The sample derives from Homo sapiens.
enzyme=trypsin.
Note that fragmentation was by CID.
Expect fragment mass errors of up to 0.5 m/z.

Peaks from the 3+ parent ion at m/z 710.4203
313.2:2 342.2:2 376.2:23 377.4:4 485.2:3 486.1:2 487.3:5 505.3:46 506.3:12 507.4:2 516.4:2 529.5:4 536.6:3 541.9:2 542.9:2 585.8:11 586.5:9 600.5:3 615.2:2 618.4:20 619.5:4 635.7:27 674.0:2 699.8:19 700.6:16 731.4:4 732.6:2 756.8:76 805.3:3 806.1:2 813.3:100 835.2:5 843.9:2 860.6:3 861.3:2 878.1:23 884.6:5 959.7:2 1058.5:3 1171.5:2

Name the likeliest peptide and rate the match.
[TMT6plex]-LTVQEEQIVELIEK[TMT6plex] - 99%

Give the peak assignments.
{"376.2": "y1", "505.3": "y2", "618.4": "y3", "731.4": "y4", "860.6": "y5", "529.5": "b7(2+)", "585.8": "b8(2+)", "635.7": "b9(2+)", "699.8": "b10(2+)", "756.8": "b11(2+)", "813.3": "b12(2+)", "487.3": "y2-H2O", "377.4": "y1 M+1", "506.3": "y2 M+1", "619.5": "y3 M+1", "732.6": "y4 M+1"}

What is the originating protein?
Kinesin-like protein KIF11 (KIF11, P52732), residues 412 to 425.